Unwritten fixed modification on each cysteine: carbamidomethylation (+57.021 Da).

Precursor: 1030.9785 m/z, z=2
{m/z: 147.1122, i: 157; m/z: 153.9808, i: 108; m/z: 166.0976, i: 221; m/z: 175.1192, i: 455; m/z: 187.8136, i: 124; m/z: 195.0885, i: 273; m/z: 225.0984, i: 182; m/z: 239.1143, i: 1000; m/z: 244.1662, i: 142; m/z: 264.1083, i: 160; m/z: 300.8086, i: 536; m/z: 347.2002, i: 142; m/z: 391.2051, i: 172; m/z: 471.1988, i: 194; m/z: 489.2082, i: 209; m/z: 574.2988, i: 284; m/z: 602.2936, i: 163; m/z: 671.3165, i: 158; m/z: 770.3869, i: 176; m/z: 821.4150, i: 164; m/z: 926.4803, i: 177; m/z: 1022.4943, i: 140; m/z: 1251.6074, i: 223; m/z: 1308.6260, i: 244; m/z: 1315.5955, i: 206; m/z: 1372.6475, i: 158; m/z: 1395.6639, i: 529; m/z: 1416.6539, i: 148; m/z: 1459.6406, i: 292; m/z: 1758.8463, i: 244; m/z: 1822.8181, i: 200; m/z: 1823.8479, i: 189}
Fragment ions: 175.12 -> y1 +R | 347.20 -> y3 +TA | 770.39 -> y6 +M(+15.99)YL | 1315.60 -> y10 | 1372.65 -> y11 +G | 1459.64 -> y12 +S | 1822.82 -> y15 +SYI | 239.11 -> b2 +HT | 489.21 -> b4 +SY | 602.29 -> b5 +I | 821.42 -> y7-CH4SO | 1251.61 -> y10-CH4SO | 1395.66 -> y12-CH4SO | 1758.85 -> y15-CH4SO | 471.20 -> b4-H2O | 671.32 -> b6-H2O | 574.30 -> a5
Sequence: HTSYISGPWFDM(+15.99)YLTAR
Certainty: firm
Theoretical neutral mass: 2059.9462 Da
Precursor mass error: -1.8 ppm
Explained intensity: 62%
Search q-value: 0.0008
Organism: Rattus norvegicus
Observed mass: 2059.942 Da

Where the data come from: Taxonomy: Rattus norvegicus. Recorded for this sample: strain: Sprague-Dawley; material: liver; treatment: disulfiram; dose: 100 mg/kg body weight; medium: standard diet; time: 12 weeks. Enzyme: trypsin. MS instrument: Q Exactive | fragmentation: HCD.